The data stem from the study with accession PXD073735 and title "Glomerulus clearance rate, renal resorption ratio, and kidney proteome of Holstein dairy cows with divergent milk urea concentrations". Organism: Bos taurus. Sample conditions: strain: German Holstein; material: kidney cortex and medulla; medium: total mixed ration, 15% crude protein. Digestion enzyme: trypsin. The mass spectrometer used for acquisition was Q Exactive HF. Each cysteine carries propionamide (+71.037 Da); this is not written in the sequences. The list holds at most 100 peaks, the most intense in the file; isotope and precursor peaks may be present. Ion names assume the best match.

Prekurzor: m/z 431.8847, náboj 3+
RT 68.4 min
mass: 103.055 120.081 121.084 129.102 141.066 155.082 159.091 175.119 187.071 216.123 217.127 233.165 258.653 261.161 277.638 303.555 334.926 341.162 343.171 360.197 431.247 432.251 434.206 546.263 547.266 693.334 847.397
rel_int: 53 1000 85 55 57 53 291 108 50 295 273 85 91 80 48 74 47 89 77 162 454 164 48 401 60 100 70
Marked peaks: 175.119 [y1]; 360.197 [y3]; 546.263 [y5]; 693.334 [y6]; 847.397 [y8]; 261.161 [b2]; 343.171 [y3-NH3]; 233.165 [a2]; 155.082 [int. PG]; 187.071 [int. GE]; 341.162 [int. WPG]; 120.081 [imm. F]; 159.091 [imm. W]; 121.084 [imm. F M+1]; 547.266 [y5 M+1]
Peptide matches:
1) FLWPGFGENAR: secure, 99%
Modifications: none
Theoretical neutral mass: 1292.6302 Da
Cleavages seen: 6 of 10
Protein: Phosphoenolpyruvate carboxykinase [GTP], mitochondrial (PCK2, F1MDS3)
Position in protein: 543-553
Neutral mass: 1292.632 Da
Stretches of unproven order: F1-L2, P4-G5, G7-E8, N9-A10